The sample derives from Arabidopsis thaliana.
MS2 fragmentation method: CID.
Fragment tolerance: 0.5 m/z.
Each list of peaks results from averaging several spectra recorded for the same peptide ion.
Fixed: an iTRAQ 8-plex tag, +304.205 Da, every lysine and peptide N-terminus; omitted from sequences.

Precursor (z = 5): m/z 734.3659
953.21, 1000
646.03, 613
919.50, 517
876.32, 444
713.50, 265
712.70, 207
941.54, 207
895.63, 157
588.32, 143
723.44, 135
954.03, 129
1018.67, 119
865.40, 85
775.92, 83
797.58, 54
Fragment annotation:
mz,ion
588.32,y10 2+
646.03,y11 2+ +N(deam)
1018.67,y18 2+
712.70,y19 3+ +V
919.50,y25 3+
895.63,b6-H2O
713.50,y6 or b4
Peptide call: GFGFVTMSSVSEVEAAAQQFN(deam)GYELDGRPLR (fair); alternatively GFGFVTMSSVSEVEAAAQ(deam)QFNGYELDGRPLR (speculative)
Positional isomers that this scan does not fully resolve.
Protein: RNA-binding protein CP29B, chloroplastic (CP29B, Q9ZUU4); Species: Arabidopsis thaliana